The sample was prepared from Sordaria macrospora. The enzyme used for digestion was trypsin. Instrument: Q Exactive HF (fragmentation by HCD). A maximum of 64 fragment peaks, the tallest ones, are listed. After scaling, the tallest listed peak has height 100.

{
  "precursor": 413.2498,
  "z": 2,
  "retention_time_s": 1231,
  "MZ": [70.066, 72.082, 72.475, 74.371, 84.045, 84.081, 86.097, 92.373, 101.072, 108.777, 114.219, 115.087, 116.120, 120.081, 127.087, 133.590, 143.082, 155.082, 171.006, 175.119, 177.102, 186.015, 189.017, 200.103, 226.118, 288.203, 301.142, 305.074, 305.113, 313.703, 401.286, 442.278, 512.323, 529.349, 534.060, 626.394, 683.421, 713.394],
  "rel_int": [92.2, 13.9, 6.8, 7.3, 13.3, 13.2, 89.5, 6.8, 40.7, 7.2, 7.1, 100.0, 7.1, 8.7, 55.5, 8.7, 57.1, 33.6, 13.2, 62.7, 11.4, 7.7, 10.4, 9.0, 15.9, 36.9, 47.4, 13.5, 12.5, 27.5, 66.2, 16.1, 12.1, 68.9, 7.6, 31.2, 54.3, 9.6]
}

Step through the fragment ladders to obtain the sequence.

The 2+ precursor ion, m/z 413.2498, has neutral mass 824.485 Da.

Take water plus a proton (19.018) as the start and read the y series from the C-terminus:
y1 175.119: +156.101 = R
y2 288.203: +113.084 = L/I
y3 401.286: +113.083 = L/I
y4 529.349: +128.063 = Q
y5 626.394: +97.045 = P
y6 683.421: +57.027 = G
From: last y ion; to: whole peptide (MH+); difference: 142.07 = tentatively A + A

Stepping through the b ions from the N-terminus, beginning from a proton (1.007):
b2 143.082: +142.075 = tentatively A + A
b3 200.103: +57.021 = G

Partial sequence: <142.075>GPQLLR. Leu and Ile weigh the same, so both are written L.

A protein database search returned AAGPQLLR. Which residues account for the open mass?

AA accounts for the 142.075 gap (calc. 142.074).
Calculated mass 824.487 Da; observed 824.485 Da.

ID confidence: 0.99
Fragment annotation:
* 70.066 = imm(P)
* 84.045 = imm(Q-NH3)
* 86.097 = imm(L/I)
* 101.072 = imm(Q)
* 115.087 = a2+
* 127.087 = internal GP-CO
* 143.082 = b2+
* 155.082 = internal GP
* 175.119 = y1+
* 200.103 = b3+
* 226.118 = internal PQ
* 288.203 = y2+
* 313.703 = y5++
* 401.286 = y3+
* 512.323 = y4-NH3+
* 529.349 = y4+
* 626.394 = y5+
* 683.421 = y6+